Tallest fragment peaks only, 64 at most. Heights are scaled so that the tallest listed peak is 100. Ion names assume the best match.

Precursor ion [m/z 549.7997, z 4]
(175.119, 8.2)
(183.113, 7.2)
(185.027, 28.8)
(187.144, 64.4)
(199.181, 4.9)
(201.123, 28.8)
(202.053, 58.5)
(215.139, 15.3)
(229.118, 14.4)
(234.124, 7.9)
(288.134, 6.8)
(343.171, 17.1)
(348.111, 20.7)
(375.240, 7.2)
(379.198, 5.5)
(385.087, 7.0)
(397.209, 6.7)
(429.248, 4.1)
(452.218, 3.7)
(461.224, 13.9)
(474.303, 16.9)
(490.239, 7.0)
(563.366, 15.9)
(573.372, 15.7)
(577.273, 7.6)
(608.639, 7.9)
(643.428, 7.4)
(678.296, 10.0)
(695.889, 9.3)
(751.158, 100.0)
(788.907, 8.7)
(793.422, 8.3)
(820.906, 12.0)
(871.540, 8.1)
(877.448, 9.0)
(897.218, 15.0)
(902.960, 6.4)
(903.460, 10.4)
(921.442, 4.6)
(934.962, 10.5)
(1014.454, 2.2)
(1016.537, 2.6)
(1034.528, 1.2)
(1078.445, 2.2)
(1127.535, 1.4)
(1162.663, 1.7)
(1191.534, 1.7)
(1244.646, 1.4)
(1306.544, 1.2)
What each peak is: 187.144 = y3(2+) +LLK, 643.428 = y5 +NR, 871.540 = y7 +DL, 1162.663 = y9 +YQ, 695.889 = y11(2+) +DI, 343.171 = b3 +RAD, 490.239 = b4 +F, 577.273 = b5 +S, 921.442 = b8 +TKD, 461.224 = b8(2+), 1034.528 = b9 +I, 608.639 = b15(3+), 452.218 = b8-18(2+), 903.460 = b15-18(2+), 1016.537 = b17-18(2+)
Plausible peptides:
1) RADFSTKDIYQDLNRLLK: 99%
Mods: none | Elemental formula: C97H158N28O30 | Calculated monoisotopic mass: 2195.1699 Da | Intensity explained: 26% | Cleavages seen: 9 of 17 | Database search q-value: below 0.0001 | Measured neutral mass: 2195.170 Da | Order taken from the database: R1-D3, T6-K7, Y10-Q11, D12-L13, N14-R15, L16-K18

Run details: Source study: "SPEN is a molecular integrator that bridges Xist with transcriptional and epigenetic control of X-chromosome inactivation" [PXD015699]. Sample source (organism): Mus musculus. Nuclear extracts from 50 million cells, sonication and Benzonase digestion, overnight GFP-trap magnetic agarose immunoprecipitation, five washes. Conditions of this sample: material: nuclear extract; extract: GFP-trap immunoprecipitate. Digestion of the proteins employed trypsin. Setup: Q Exactive HF-X, HCD.